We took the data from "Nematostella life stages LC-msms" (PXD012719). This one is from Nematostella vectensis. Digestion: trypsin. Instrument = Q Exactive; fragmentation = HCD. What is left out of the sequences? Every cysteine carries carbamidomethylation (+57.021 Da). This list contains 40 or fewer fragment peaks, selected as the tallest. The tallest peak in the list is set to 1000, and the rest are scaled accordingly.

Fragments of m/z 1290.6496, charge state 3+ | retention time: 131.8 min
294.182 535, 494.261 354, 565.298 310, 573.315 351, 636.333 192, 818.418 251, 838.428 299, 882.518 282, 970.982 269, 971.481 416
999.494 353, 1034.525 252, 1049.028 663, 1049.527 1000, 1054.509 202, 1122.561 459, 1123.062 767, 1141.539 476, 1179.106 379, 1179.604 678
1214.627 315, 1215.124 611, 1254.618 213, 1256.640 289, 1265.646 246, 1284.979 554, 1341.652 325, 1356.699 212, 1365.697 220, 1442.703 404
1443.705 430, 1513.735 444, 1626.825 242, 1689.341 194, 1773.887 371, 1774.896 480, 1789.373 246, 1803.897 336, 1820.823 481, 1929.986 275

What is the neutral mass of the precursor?
Neutral mass: 3868.927 Da; formula: (m/z − 1.00728) × 3.

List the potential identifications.
RPYGVPLVMQSFNWQHGVFLATSLSSETTAAAEFK (confident, 99%)

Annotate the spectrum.
1049.527 = b(18)^2+ M+1; 1123.062 = b(19)^2+ M+1; 1179.604 = b(20)^2+ M+1; 1049.028 = b(18)^2+; 1215.124 = b(21)^2+ M+1; 1284.979 = precursor-NH3^3+; 294.182 = y(2); 1774.896 = y(17) M+1; 1141.539 = y(11); 1122.561 = b(19)^2+; 1513.735 = y(15); 1443.705 = y(14) M+1; 971.481 = b(16)^2+ M+1; 1442.703 = y(14); 1179.106 = b(20)^2+; 1773.887 = y(17); 494.261 = y(4); 999.494 = b(17)^2+; 573.315 = b(5); 1803.897 = b(15); 1341.652 = y(13); 1214.627 = b(21)^2+; 565.298 = y(5); 838.428 = y(8); 1256.640 = b(22)-NH3^2+; 882.518 = b(8); 1929.986 = y(19); 970.982 = b(16)^2+; 1626.825 = y(16); 1254.618 = y(12); 1356.699 = b(24)-NH3^2+; 1054.509 = y(10); 636.333 = y(6)

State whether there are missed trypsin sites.
The peptide contains none.

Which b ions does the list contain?
b5, b8, b15, b16, b17, b18, b19, b20 and b21.